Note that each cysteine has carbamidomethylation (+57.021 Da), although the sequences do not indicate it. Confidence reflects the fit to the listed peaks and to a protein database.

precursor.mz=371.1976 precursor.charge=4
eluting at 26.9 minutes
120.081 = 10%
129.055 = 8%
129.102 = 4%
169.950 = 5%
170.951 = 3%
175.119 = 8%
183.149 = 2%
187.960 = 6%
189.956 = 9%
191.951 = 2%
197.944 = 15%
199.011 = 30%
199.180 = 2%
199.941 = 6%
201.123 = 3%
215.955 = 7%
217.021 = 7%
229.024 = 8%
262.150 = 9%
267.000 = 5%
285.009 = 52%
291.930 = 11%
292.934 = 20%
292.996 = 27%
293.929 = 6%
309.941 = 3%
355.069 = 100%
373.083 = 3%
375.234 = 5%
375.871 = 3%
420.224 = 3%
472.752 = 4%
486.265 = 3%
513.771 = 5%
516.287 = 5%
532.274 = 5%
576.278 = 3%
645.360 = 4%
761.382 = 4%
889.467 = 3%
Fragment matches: 175.119: y1, 262.150: y2, 375.234: y3, 761.382: y6, 889.467: y7, 513.771: y8 2+, 375.871: y9 3+, 486.265: y4-H2O, 576.278: b5-NH3
Candidates, best first: {"QDLVHKEQELSR": 0.90}
Formula: C62H104N20O22; Theoretical neutral mass: 1480.7634 Da; Backbone bonds with an ion: 7 of 11; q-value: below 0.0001; Organism: Homo sapiens; Precursor neutral mass: 1480.761 Da

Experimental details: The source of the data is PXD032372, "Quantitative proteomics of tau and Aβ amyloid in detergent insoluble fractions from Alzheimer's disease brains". The sample comes from Homo sapiens. Sample conditions: material: frontal cortex; clinical group: Alzheimer's disease. Protease: trypsin. Data were collected with HCD fragmentation on Orbitrap Eclipse.